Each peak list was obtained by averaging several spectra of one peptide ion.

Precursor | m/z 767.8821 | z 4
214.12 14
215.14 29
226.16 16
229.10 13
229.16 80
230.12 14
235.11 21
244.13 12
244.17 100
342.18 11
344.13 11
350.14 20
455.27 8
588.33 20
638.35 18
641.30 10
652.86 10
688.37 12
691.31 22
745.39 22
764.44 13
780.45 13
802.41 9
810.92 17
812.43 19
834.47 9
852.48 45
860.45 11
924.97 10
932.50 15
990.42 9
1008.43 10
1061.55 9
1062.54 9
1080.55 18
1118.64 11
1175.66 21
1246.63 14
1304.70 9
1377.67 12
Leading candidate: SFDPMLSETLVEVMNAEGPQLHTNAIPK
How sure: 0.65
Other contenders: SFDPMISETLVEVMNAEGPQLHTNAIPK (0.35)
Explained peaks (top candidate):
  244.17 y2
  780.45 y7
  1118.64 y10
  1175.66 y11
  588.33 y11(2+)
  1304.70 y12
  652.86 y12(2+)
  688.37 y13(2+)
  745.39 y14(2+)
  810.92 y15(2+)
  860.45 y16(2+)
  924.97 y17(2+)
  235.11 b2
  350.14 b3
  691.31 b6
  1008.43 b9
  226.16 y2-H2O
  802.41 y15-NH3(2+)
  990.42 b9-H2O
  215.14 int(TL)
  229.10 int(PM)
  342.18 int(PML)
  344.13 int(DPM)

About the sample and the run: The sample under study is from Escherichia coli. MS/MS fragmentation: HCD.